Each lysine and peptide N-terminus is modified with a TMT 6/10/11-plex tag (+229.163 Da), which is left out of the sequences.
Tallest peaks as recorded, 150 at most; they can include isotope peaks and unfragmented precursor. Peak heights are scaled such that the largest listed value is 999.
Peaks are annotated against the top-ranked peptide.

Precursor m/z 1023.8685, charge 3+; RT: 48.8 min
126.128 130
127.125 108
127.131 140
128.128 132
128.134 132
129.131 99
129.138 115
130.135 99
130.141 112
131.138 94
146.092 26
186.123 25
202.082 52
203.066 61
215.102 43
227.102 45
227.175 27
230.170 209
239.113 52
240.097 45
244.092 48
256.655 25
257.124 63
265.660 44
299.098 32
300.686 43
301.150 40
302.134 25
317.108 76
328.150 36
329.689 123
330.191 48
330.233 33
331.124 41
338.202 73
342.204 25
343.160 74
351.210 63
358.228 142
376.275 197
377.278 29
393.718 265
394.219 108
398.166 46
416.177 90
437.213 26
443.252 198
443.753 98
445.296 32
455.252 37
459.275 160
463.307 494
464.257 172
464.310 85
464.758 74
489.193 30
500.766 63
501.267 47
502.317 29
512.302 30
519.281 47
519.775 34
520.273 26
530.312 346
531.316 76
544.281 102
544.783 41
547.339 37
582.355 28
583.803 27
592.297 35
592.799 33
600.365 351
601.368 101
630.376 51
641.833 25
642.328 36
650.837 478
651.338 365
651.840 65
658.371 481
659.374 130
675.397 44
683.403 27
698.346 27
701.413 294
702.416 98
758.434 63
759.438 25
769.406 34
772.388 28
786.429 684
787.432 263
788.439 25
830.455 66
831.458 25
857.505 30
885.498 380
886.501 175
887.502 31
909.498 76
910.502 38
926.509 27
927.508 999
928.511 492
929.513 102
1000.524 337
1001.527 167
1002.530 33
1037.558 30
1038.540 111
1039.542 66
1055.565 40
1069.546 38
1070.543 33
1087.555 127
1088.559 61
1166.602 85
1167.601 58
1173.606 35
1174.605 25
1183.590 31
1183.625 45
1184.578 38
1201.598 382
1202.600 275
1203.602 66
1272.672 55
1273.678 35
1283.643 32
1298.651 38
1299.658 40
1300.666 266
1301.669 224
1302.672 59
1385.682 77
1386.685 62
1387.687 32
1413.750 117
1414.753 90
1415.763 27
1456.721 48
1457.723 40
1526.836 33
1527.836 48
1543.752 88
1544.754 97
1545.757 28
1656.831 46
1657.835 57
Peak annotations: y1 at 376.275, y2 at 463.307, y3 at 600.365, y3++ at 300.686, y4 at 701.413, y4++ at 351.210, y5 at 830.455, y6 at 927.508, y6++ at 464.257, y7 at 1055.565, y8 at 1183.625, y9 at 1298.651, y10 at 1385.682, y11 at 1456.721, y12 at 1543.752, y13 at 1656.831, b1 at 358.228, b2 at 459.275, b3 at 530.312, b4 at 658.371, b5 at 786.429, b6 at 885.498, b7 at 1000.524, b8 at 1087.555, b9 at 1201.598, b10 at 1300.666, b11 at 1413.750, b12 at 1526.836, y2-H2O at 445.296, y3-H2O at 582.355, y4-H2O at 683.403, y4-H2O++ at 342.204, y6-H2O at 909.498, y6-H2O++ at 455.252, y7-H2O at 1037.558, y7-NH3 at 1038.540, y7-H2O++ at 519.281, y7-NH3++ at 519.775, y8-NH3 at 1166.602, y8-NH3++ at 583.803, b3-H2O at 512.302, b5-NH3 at 769.406, b8-H2O at 1069.546, b9-H2O at 1183.590, b9-NH3 at 1184.578, b10-NH3 at 1283.643, a1 at 330.233, a3 at 502.317, a4 at 630.376, a5 at 758.434, a6 at 857.505, a9 at 1173.606, a10 at 1272.672, int SN at 202.082, int DS at 203.066, int VD at 215.102, int PE at 227.102, int IL at 227.175, int TH at 239.113, int DQ at 244.092, int QQ at 257.124, int DSN-H2O at 299.098, int TAQ at 301.150, int VDS at 302.134, int DSN at 317.108, int PET at 328.150, int SDQ at 331.124, int QVD at 343.160, int VDSN at 416.177, cleaved tag at 230.170, reporter at 126.128, reporter at 127.125, reporter at 127.131, reporter at 128.128, reporter at 128.134, reporter at 129.131, reporter at 129.138, reporter at 130.135, reporter at 130.141, reporter at 131.138, y1 iso1 at 377.278, y2 iso1 at 464.310, y6++ iso1 at 464.758, y7-NH3++ iso1 at 520.273, b3 iso1 at 531.316, y3 iso1 at 601.368, b4 iso1 at 659.374, y4 iso1 at 702.416, a5 iso1 at 759.438, b5 iso1 at 787.432, b5 iso2 at 788.439, y5 iso1 at 831.458, b6 iso1 at 886.501, b6 iso2 at 887.502, y6-H2O iso1 at 910.502, y6 iso1 at 928.511, y6 iso2 at 929.513, b7 iso1 at 1001.527, b7 iso2 at 1002.530, y7-NH3 iso1 at 1039.542, b8-H2O iso1 at 1070.543, b8 iso1 at 1088.559, y8-NH3 iso1 at 1167.601, a9 iso1 at 1174.605, b9 iso1 at 1202.600, b9 iso2 at 1203.602, a10 iso1 at 1273.678, y9 iso1 at 1299.658, b10 iso1 at 1301.669, b10 iso2 at 1302.672, y10 iso1 at 1386.685, y10 iso2 at 1387.687, b11 iso1 at 1414.753, b11 iso2 at 1415.763, y11 iso1 at 1457.723, b12 iso1 at 1527.836, y12 iso1 at 1544.754, y12 iso2 at 1545.757, y13 iso1 at 1657.835
Suggested sequence: QTAQQVDSNVILSASDQQPETHSK (99%)
Modifications: only the fixed ones
Formula: C123[13C]8H215N35[15N]2O47
Share of listed intensity explained: 83%
Cleavages seen: 23 of 23

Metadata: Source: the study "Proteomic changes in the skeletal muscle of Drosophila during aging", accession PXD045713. Origin (species): Drosophila melanogaster. The sample: run type: fraction series; strain: w1118; material: thorax (skeletal muscle), male; mixed conditions: age 1 week and 8 weeks; fraction: 6. The digesting enzyme was trypsin. The mass spectrometer used was Orbitrap Fusion, with HCD as the fragmentation method.